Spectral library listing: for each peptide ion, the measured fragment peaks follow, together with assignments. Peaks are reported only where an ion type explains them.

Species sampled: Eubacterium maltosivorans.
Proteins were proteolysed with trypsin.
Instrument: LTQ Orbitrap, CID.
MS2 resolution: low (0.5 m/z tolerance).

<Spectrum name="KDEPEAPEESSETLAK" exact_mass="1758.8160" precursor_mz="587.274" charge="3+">
<mz>452.17 513.47 545.96 556.83 561.07 600.25 648.41 664.72 670.33 671.24 715.63 735.37 772.12 807.31 864.42 896.45</mz>
<abundance>0.080 0.222 1.000 0.279 0.189 0.120 0.089 0.098 0.574 0.107 0.140 0.251 0.077 0.167 0.097 0.079</abundance>
<label>"b4-H2O" "b9 2+" "y10 2+" "b10 2+" "y5" "b11 2+" "y6" "b12 2+" "b6" "b6 isotope" "b13 2+" "y7" "b14 2+" "b15 2+ or y15-H2O 2+" "y8" "b8"</label>
</Spectrum>
Match confidence: 99%

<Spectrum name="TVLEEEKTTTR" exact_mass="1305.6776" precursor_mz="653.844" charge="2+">
<mz>276.15 478.40 553.97 644.52 864.45 1106.66 1107.80</mz>
<abundance>0.135 0.306 1.000 0.853 0.659 0.293 0.179</abundance>
<label>"y2" "y4" "y9 2+" "p-H2O 2+" "y7" "y9" "y9 isotope"</label>
</Spectrum>
Match confidence: 99%

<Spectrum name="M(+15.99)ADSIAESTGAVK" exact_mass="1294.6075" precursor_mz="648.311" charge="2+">
<mz>219.05 333.98 374.18 475.20 516.11 534.06 562.27 639.53 674.25 691.43 734.38 762.47 875.61 961.44 962.64 1077.51</mz>
<abundance>0.084 0.101 0.036 0.131 0.117 0.123 0.159 0.319 0.058 0.163 0.062 1.000 0.160 0.075 0.193 0.156</abundance>
<label>"b2" "b3" "y4" "y5" "b5-H2O" "b5" "y6" "p-H2O 2+" "y7-NH3" "y7" "b7" "y8" "y9" "b10-H2O" "y10" "y11"</label>
</Spectrum>
Match confidence: 99%

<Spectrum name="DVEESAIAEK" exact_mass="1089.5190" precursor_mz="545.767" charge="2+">
<mz>187.18 214.97 259.14 344.07 347.32 438.84 455.09 460.28 473.36 488.23 536.33 726.49 744.17 747.52 876.40 877.37 944.24</mz>
<abundance>0.260 0.285 0.094 0.124 0.259 0.167 0.064 0.148 0.124 0.081 0.692 0.070 0.293 0.396 1.000 0.101 0.150</abundance>
<label>"a2" "b2" "y2-NH3" "b3" "y3" "y8 2+" "b4-H2O" "y4" "b4" "y9 2+" "p-H2O 2+" "b7-H2O" "b7" "y7" "y8" "y8 isotope" "b9"</label>
</Spectrum>
Match confidence: 99%